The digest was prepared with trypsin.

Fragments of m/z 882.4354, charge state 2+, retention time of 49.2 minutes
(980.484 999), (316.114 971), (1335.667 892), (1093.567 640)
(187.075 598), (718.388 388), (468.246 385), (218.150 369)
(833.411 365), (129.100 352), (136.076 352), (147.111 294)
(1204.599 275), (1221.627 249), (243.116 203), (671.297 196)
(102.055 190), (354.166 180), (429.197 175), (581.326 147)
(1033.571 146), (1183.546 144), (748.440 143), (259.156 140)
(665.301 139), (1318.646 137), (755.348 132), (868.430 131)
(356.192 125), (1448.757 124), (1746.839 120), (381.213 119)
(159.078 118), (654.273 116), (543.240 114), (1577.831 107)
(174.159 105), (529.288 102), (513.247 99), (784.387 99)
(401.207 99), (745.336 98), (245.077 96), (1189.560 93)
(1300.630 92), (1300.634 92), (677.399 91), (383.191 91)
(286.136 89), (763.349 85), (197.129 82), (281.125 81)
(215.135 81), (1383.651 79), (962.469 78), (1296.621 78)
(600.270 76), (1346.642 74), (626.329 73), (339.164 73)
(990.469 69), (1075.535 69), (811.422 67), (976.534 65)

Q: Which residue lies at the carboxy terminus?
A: The residue is lysine (K).

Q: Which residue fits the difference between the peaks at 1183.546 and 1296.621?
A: The gap is 113.075, which matches leucine or isoleucine (L/I), residue mass 113.084.

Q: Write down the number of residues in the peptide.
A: It has 15 residues.

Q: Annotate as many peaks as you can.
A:
102.06  E immonium
136.08  Y immonium
147.11  y1
159.08  a2
218.15  y2
245.08  int(DE)
316.11  b3
356.19  int(INQ)
381.21  y3
429.20  b4
468.25  y4
513.25  int(IFDH)
543.24  b5
581.33  y5
654.27  b6-NH3
671.30  b6
718.39  y6
784.39  b7
833.41  y7
962.47  y8-H2O
980.48  y8
1093.57  y9
1183.55  b10
1204.60  y10-NH3
1221.63  y10
1296.62  b11
1318.65  y11-NH3
1335.67  y11
1383.65  b12
1448.76  y12

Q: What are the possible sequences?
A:
  ADEINQIFDHISYAK [firm, 99%]

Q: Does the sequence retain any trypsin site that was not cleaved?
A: Missed sites: 0.

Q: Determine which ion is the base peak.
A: m/z 980.484 corresponds to y8, i.e. the last 8 residues (FDHISYAK), charge 1+.